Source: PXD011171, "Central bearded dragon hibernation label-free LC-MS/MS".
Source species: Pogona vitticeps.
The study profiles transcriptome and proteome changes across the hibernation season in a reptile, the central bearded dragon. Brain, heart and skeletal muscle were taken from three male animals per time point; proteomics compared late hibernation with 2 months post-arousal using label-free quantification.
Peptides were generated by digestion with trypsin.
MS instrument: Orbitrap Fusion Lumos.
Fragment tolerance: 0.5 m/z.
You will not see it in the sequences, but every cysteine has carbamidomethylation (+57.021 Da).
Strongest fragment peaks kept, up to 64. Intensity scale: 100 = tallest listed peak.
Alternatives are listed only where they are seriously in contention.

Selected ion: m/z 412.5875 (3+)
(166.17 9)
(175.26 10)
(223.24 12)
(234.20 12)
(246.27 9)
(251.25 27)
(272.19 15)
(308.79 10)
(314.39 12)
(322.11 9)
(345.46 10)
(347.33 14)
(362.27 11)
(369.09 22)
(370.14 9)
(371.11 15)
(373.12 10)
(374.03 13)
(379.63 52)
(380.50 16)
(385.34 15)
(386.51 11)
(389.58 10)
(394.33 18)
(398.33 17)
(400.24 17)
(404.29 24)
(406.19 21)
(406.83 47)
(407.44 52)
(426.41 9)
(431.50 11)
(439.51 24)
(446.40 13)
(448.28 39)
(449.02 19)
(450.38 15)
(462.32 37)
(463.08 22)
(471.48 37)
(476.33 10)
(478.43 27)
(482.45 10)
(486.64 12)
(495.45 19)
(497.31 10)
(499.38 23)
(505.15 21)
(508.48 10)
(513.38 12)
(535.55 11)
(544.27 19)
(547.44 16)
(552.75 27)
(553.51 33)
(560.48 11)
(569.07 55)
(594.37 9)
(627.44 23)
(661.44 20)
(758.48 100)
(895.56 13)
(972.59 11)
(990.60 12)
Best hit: VKIHPNTVTVK [almost certain, 99%]
Chemical formula: C56H98N16O15; Monoisotopic mass: 1234.7398 Da; Explained intensity: 35%; Bonds covered: 9 of 10; Protein's organism: Pogona vitticeps; Precursor neutral mass: 1234.741 Da
Ions assigned:
- y2, 246.27
- b6^2+, 345.46
- y3, 347.33
- y7^2+ or y10^3+, 379.63
- precursor-18^3+, 406.83
- y4, 446.40
- y8^2+, 448.28
- b4, 478.43
- y9^2+, 505.15
- y5, 547.44
- y10^2+, 569.07
- y6, 661.44
- y7, 758.48
- y8, 895.56
- b9, 990.60